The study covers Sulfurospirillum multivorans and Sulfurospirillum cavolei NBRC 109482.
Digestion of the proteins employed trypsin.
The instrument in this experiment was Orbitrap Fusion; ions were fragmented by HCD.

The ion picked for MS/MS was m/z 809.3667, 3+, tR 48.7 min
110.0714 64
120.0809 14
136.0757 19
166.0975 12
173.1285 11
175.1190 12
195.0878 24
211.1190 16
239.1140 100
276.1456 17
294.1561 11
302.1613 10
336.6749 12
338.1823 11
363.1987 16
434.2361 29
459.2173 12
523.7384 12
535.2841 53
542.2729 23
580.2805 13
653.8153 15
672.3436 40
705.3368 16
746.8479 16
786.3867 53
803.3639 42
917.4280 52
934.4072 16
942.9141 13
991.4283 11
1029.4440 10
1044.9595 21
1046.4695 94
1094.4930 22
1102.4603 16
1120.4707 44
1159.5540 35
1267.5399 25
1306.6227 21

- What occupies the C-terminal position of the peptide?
  It is arginine (R).

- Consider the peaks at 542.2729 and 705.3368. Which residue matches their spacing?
  Gap 163.0639: tyrosine (Y), residue mass 163.0633.

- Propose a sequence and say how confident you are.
  HTVGFYNDGEFIEMNHTATSR - 99%

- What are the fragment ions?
  * 175.1190 = y1 +R
* 363.1987 = y3 +TS
* 434.2361 = y4 +A
* 535.2841 = y5 +T
* 672.3436 = y6 +H
* 336.6749 = y6++
* 786.3867 = y7 +N
* 917.4280 = y8 +M
* 459.2173 = y8++
* 1046.4695 = y9 +E
* 523.7384 = y9++
* 1159.5540 = y10 +I
* 580.2805 = y10++
* 1306.6227 = y11 +F
* 653.8153 = y11++
* 746.8479 = y13++ +GE
* 942.9141 = y16++ +YND
* 1044.9595 = y18++ +GF
* 1094.4930 = y19++ +V
* 239.1140 = b2 +HT
* 338.1823 = b3 +V
* 542.2729 = b5 +GF
* 705.3368 = b6 +Y
* 934.4072 = b8 +ND
* 991.4283 = b9 +G
* 1120.4707 = b10 +E
* 1267.5399 = b11 +F
* 1029.4440 = y9-NH3
* 1102.4603 = b10-H2O
* 211.1190 = a2
* 803.3639 = prec-H2O+++
* 110.0714 = imm H
* 120.0809 = imm F
* 136.0757 = imm Y